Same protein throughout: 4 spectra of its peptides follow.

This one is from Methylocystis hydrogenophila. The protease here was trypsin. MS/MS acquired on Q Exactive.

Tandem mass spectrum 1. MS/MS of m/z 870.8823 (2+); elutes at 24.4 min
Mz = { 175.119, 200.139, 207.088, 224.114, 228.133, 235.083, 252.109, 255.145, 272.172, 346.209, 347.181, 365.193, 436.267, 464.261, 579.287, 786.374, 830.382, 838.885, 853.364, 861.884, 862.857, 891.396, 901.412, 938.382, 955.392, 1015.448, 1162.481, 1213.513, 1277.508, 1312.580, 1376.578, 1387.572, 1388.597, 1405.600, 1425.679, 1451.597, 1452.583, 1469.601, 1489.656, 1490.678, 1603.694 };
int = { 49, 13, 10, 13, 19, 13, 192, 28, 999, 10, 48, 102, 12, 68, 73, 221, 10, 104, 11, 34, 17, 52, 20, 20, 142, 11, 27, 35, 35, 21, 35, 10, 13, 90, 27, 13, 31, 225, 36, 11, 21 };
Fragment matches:
272.172	y2+
1469.601	b13+
786.374	y7+
252.109	b2+
955.392	b8+
838.885	precursor-CH4SO++
365.193	b3+
1405.600	b13-CH4SO+
579.287	b5+
464.261	b4+
891.396	b8-CH4SO+
175.119	y1+
347.181	b3-H2O+
1489.656	y13+
1376.578	y12+
1277.508	y11+
1213.513	y11-CH4SO+
861.884	precursor-H2O++
1452.583	b13-NH3+
255.145	y2-NH3+
1162.481	y10+
1603.694	y14+
1312.580	y12-CH4SO+
901.412	y8+
228.133	int NI
1451.597	b13-H2O+
200.139	int NI-CO
235.083	b2-NH3+
224.114	a2+
436.267	a4+
1015.448	y9+
Hits: {"HNIVDM(ox)NDPSQSDPR": "confident, 99%"}

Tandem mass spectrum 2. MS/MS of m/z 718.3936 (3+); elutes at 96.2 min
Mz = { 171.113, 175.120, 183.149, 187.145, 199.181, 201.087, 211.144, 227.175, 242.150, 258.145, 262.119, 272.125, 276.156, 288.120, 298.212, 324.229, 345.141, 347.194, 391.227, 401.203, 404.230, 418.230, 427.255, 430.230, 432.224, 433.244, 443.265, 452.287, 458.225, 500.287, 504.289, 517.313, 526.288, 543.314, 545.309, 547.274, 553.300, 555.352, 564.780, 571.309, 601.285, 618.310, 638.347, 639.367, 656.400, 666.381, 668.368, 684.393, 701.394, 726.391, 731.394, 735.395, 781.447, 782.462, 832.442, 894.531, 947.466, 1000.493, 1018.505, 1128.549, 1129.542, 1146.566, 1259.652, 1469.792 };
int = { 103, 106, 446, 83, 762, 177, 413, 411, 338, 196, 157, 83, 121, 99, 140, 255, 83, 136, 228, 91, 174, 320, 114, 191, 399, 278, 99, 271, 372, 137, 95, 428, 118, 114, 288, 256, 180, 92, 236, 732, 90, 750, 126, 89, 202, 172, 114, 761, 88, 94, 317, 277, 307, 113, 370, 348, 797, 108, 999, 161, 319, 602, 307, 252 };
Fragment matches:
1018.505	y10+
947.466	y9+
199.181	a2+
684.393	b7+
618.310	y6+
571.309	b6+
1146.566	y11+
183.149	int IP-CO
211.144	int IP
227.175	b2+
832.442	y8+
894.531	b9+
242.150	int IQ
418.230	y4+
1129.542	y11-NH3+
731.394	y7+
781.447	b8+
1259.652	y12+
735.395	y14++
452.287	int PIIQ
547.274	y5+
324.229	int IPI
1469.792	y14+
564.780	y11-H2O++
656.400	a7+
258.145	y2-H2O+
553.300	b6-H2O+
201.087	int AE
666.381	b7-H2O+
1128.549	y11-H2O+
298.212	b3+
347.194	y3+
276.156	y2+
427.255	b4+
543.314	a6+
1000.493	y10-H2O+
171.113	int GI
288.120	int AES
726.391	y14-H2O++
401.203	y4-NH3+
601.285	y6-NH3+
272.125	int AEA
345.141	int AESG
Hits: {"IIAESGIPIIQADTLAEAAEK": "confident, 99%"}

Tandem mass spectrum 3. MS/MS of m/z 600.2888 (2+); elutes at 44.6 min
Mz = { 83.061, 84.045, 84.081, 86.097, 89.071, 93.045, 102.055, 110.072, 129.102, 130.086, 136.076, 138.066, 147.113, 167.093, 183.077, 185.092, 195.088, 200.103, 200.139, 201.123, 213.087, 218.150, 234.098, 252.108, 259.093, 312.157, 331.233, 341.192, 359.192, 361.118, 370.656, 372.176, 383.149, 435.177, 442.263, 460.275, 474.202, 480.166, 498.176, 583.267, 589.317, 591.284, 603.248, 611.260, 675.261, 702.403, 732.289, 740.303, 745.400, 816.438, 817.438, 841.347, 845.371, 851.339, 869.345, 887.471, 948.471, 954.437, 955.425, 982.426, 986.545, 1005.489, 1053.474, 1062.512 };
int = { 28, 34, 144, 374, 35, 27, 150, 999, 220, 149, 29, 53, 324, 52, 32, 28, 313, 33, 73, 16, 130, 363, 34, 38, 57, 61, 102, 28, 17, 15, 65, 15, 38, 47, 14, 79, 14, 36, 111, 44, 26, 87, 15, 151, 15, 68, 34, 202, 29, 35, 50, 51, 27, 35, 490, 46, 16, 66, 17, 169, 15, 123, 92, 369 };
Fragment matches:
110.072	immonium H
869.345	b8+
86.097	immonium L/I
1062.512	y10+
218.150	y2+
147.113	y1+
195.088	b2+
129.102	y1-H2O+
740.303	b7+
982.426	b9+
611.260	b6+
102.055	immonium E
130.086	y1-NH3+
84.081	immonium K-NH3
1005.489	y9+
498.176	b5+
331.233	y3+
1053.474	b10+
591.284	precursor-H2O++
460.275	y4+
200.139	y2-H2O+
702.403	y6+
954.437	a9+
370.656	b7++
259.093	int EE
167.093	a2+
841.347	a8+
435.177	b8++
583.267	a6+
383.149	b4+
252.108	b3+
480.166	b5-H2O+
851.339	b8-H2O+
234.098	b3-H2O+
84.045	immonium E-H2O
589.317	y5+
201.123	y2-NH3+
948.471	y8+
372.176	int IEE
361.118	int GGMD
442.263	y4-H2O+
Hits: {"HGGMDIEEIAK": "confident, 99%"}

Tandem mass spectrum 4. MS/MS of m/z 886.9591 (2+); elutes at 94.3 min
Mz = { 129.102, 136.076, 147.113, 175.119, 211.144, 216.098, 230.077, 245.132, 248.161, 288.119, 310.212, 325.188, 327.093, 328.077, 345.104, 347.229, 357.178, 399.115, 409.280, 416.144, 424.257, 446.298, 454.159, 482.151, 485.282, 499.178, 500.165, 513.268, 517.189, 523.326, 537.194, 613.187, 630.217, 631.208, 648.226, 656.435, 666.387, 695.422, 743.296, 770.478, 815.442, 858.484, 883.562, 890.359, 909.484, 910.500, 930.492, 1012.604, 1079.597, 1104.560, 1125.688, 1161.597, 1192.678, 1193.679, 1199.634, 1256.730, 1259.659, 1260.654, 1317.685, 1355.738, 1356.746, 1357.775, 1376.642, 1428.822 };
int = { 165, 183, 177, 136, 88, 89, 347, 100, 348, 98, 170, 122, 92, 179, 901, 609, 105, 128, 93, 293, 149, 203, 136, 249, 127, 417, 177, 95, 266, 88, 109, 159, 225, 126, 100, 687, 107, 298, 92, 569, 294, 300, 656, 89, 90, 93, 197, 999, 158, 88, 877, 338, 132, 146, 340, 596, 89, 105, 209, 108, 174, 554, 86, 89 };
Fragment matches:
1012.604	y9+
345.104	b3+
1125.688	y10+
656.435	y6+
883.562	y8+
347.229	y3+
1256.730	y11+
770.478	y7+
1357.775	y12+
499.178	b5-H2O+
248.161	y2+
230.077	b2+
416.144	b4+
517.189	b5+
630.217	b6-H2O+
446.298	y4+
328.077	b3-NH3+
147.113	y1+
500.165	b5-NH3+
310.212	int PLV
129.102	y1-H2O+
424.257	int NPLV
399.115	b4-NH3+
631.208	b6-NH3+
325.188	int INP
357.178	int EIN
648.226	b6+
245.132	int ML
288.119	int DAT
409.280	int PLVV
327.093	b3-H2O+
743.296	b7-H2O+
890.359	b8+
1428.822	y13+
211.144	int PL
Hits: {"DNDATMLEINPLVVTK": "confident, 99%"}
Likely interfering peptide: VDAGLGVGGQMLQEALSK/2 at m/z 886.96, with b6+ 513.268, y11+ 1161.597, y12+ 1260.654, y13+ 1317.685

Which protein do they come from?
Succinate--CoA ligase [ADP-forming] subunit beta (sucC, A0ABX6EIR5, Methylocystis rosea).

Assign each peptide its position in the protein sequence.
HGGMDIEEIAK (128-138), DNDATMLEINPLVVTK (190-205), HNIVDMNDPSQSDPR (227-241), IIAESGIPIIQADTLAEAAEK (361-381).

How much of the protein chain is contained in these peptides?
16% coverage, from 63 of 390 residues.